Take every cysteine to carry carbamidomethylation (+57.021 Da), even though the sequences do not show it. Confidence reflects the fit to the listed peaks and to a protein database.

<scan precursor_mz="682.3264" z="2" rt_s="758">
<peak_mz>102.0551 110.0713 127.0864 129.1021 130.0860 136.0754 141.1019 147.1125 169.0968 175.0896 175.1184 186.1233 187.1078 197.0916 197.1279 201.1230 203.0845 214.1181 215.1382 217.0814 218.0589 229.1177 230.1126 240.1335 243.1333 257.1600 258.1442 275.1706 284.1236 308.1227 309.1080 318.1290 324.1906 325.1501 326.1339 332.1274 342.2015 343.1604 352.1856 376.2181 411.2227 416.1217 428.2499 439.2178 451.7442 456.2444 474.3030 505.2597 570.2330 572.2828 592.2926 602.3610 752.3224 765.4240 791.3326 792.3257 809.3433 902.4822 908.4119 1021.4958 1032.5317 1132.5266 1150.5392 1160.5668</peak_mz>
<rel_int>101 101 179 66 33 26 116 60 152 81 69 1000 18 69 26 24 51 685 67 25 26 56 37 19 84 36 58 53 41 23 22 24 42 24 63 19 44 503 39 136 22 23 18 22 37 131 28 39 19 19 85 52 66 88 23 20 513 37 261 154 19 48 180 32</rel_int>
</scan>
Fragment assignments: imm E (102.0551), y1-H2O (129.1021), y1-NH3 (130.0860), y1 (147.1125), a2 (186.1233), b2-NH3 (197.0916), int VE-CO (201.1230), b2 (214.1181), int EL-CO (215.1382), int SE (217.0814), int GC (218.0589), int VE (229.1177), int TQ (230.1126), int EL (243.1333), y2-H2O (257.1600), y2-NH3 (258.1442), y2 (275.1706), int SET (318.1290), int VEL-H2O (324.1906), b3-H2O (325.1501), b3-NH3 (326.1339), int VEL (342.2015), b3 (343.1604), y3 (376.2181), a4 (428.2499), b4-NH3 (439.2178), b4 (456.2444), y4 (505.2597), y5 (592.2926), y6 (752.3224), y7-H2O (791.3326), y7 (809.3433), y8 (908.4119), y9 (1021.4958), y10-H2O (1132.5266), y10 (1150.5392)
Best hit: NVELVGCSETQK [confident, 99%]
Formula: C55H94N16O22S
Precursor mass error: -4.9 ppm
Explained intensity: 78%
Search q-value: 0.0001
Protein match: Gamma-glutamyl phosphate reductase (proA, A3DC22)
Position in protein: 280-291
Neutral mass: 1362.638 Da
Stretches of unproven order: N1-V2

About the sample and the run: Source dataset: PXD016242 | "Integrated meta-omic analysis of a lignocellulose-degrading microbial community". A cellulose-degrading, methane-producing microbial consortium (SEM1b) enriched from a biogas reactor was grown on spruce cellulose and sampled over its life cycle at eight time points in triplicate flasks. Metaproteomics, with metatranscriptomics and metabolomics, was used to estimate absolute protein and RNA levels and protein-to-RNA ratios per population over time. Experimental condition: organism: SEM1b microbial consortium (Ruminiclostridium thermocellum, Coprothermobacter proteolyticus, Methanothermobacter thermautotrophicus and others); material: cells from culture; medium: spruce cellulose medium; time: 18 h. enzyme=trypsin. Note that the data were acquired on Q Exactive with HCD fragmentation.